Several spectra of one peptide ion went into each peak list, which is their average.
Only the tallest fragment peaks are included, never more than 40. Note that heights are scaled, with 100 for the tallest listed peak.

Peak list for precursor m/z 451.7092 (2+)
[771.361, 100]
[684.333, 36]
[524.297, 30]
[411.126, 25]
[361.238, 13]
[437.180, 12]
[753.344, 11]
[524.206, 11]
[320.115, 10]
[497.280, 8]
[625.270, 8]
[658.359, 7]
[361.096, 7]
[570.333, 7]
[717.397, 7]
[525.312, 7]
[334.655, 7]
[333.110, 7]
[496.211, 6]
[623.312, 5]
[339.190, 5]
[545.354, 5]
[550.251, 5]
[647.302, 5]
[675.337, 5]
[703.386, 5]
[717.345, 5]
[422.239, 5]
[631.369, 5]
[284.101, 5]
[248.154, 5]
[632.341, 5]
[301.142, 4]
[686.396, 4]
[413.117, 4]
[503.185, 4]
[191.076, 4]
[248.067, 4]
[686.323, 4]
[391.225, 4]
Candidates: {"MSC(cam)YLTK": 0.99}
Mods: carbamidomethylation on C3 | Theoretical neutral mass: 901.4038 Da | Share of listed intensity explained: 62%
Fragment matches: 771.361 = y6, 684.333 = y5, 524.297 = y4, 411.126 = internal SC(cam)Y, 361.238 = y3, 437.180 = internal C(cam)YL, 753.344 = y6-H2O, 524.206 = internal SC(cam)YL, 361.096 = b3-H2O, 248.154 = y2, 191.076 = a2, 248.067 = internal SC(cam)

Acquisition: Organism(s): Zea mays. Fragmentation by CID.